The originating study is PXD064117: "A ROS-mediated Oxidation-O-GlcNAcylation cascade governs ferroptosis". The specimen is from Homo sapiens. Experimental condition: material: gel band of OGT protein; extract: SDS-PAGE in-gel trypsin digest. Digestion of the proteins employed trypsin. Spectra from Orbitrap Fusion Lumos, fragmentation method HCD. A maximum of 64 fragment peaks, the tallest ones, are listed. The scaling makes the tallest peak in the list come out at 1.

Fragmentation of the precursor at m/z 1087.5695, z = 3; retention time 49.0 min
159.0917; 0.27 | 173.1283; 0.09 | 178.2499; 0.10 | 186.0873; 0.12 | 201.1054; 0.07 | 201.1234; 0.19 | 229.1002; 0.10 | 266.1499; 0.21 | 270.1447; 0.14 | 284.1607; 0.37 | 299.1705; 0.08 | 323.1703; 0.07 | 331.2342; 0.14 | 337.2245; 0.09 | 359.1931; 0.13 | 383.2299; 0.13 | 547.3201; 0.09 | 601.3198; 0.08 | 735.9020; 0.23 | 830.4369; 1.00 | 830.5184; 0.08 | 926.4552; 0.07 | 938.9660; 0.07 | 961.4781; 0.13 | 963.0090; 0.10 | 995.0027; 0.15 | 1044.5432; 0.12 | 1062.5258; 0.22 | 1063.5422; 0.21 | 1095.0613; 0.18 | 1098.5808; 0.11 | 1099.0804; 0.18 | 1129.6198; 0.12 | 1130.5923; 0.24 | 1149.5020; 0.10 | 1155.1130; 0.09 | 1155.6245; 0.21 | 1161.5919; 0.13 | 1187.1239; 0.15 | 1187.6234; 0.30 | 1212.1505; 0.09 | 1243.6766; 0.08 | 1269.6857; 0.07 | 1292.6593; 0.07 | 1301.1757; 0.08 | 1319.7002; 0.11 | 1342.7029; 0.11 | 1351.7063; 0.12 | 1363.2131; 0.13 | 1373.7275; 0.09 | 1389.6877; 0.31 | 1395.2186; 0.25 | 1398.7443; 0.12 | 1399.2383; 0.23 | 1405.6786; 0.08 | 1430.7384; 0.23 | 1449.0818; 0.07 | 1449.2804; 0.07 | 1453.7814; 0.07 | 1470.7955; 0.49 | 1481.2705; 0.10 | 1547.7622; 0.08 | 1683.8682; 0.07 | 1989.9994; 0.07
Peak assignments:
173.13 → a2
201.12 → b2
284.16 → b3-H2O
331.23 → y3
359.19 → int STVA
383.23 → b4-H2O
735.90 → y13²⁺
963.01 → y17-CH4SO²⁺
995.00 → y17²⁺
1044.54 → y18²⁺
1095.06 → y19²⁺
1129.62 → y10
1155.62 → b12-H2O
1187.12 → y21²⁺
1187.62 → y21²⁺ 13C
1292.66 → y23-NH3²⁺
1301.18 → y23²⁺
1319.70 → y24-CH4SO²⁺
1342.70 → y24-H2O²⁺
1351.71 → y24²⁺
1363.21 → y25-CH4SO²⁺
1395.22 → y25²⁺
1398.74 → y26-CH4SO²⁺
1399.24 → y26-CH4SO²⁺ 13C
1430.74 → y26²⁺
1453.78 → y13-NH3
1470.80 → y13
Best candidate: LSTVASTDILATVLEEM[+15.9949]PPFPERESSILAK (99%)
Elemental formula: C144H238N34O49S; Calculated mass: 3259.6898 Da; Error: -0.9 ppm; Intensity explained: 47%; Cleavages seen: 12 of 29; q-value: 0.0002; Protein match: AP-2 complex subunit alpha-2 (AP2A2, O94973); Observed mass: 3259.687 Da; Residues the ladder does not order: L1-S2, T3-V4, D8-I9, L10-A11, L14-M17, P18-F20, P21-I27, L28-K30